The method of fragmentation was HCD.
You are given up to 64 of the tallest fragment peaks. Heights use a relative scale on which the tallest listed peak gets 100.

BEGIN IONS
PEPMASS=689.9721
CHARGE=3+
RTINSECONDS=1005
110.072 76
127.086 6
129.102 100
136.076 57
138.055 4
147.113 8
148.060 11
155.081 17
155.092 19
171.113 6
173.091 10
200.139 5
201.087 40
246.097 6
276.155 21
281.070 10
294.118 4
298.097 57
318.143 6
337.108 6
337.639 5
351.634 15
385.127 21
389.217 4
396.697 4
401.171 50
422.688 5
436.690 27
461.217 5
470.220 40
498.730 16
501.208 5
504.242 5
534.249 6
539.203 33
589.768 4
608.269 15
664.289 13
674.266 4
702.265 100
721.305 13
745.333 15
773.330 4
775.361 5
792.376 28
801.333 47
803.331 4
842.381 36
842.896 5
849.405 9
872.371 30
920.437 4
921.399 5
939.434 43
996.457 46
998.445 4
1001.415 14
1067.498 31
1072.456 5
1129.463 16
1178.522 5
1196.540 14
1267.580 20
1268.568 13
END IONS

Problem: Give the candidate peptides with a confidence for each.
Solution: HC[Carbamidomethyl]SPGYVAEAGPPHC[Carbamidomethyl]TAKE (prob. 99%)

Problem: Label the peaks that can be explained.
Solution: [(148.06, "y1"), (276.16, "y2"), (608.27, "y5"), (745.33, "y6"), (842.38, "y7"), (939.43, "y8"), (470.22, "y8^2"), (996.46, "y9"), (498.73, "y9^2"), (1067.50, "y10"), (534.25, "y10^2"), (1196.54, "y11"), (1267.58, "y12"), (298.10, "b2"), (385.13, "b3"), (539.20, "b5"), (702.27, "b6"), (351.63, "b6^2"), (801.33, "b7"), (401.17, "b7^2"), (872.37, "b8"), (436.69, "b8^2"), (1001.42, "b9"), (501.21, "b9^2"), (1072.46, "b10"), (1129.46, "b11"), (461.22, "y8-H2O^2"), (1178.52, "y11-H2O"), (589.77, "y11-H2O^2"), (674.27, "a6"), (127.09, "int PG-CO"), (155.08, "int PG"), (171.11, "int VA"), (173.09, "int TA"), (200.14, "int AK"), (201.09, "int AE"), (318.14, "int PGY"), (664.29, "int PPHC[Carbamidomethyl]TA"), (110.07, "imm(H)"), (136.08, "imm(Y)")]

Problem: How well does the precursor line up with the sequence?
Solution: Theoretical m/z 689.9719; mass error +0.3 ppm.

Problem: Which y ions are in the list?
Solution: y1, y2, y5, y6, y7, y8, y9, y10, y11 and y12.

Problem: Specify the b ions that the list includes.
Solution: b2, b3, b5, b6, b7, b8, b9, b10 and b11.